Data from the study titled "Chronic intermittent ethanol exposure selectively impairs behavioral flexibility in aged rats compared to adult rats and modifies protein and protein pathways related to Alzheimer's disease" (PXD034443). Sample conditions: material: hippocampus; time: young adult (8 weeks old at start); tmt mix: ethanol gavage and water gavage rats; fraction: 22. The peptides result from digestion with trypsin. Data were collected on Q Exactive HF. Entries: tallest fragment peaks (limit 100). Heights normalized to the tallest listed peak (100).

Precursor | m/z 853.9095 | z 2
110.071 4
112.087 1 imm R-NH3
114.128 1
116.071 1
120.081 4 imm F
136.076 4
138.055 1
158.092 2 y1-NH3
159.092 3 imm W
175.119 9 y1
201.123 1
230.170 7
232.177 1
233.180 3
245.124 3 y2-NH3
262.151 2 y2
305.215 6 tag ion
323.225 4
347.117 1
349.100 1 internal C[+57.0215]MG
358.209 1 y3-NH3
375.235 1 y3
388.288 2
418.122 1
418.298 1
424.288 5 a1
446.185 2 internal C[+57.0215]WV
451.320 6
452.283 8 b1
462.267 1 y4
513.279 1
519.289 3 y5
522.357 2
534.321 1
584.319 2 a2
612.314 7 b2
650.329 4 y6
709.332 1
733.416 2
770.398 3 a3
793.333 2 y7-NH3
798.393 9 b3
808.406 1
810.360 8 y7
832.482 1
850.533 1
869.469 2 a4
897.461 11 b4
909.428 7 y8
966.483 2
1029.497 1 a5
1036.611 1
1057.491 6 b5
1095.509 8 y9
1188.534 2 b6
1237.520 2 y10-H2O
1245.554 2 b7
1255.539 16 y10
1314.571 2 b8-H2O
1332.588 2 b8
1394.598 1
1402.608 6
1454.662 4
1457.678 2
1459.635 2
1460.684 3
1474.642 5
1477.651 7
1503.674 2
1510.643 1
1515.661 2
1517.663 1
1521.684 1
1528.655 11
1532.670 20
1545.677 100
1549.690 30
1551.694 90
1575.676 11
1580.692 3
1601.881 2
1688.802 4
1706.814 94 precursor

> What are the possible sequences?
[+304.2071]-FC[+57.0215]WVC[+57.0215]MGSLSR, 99%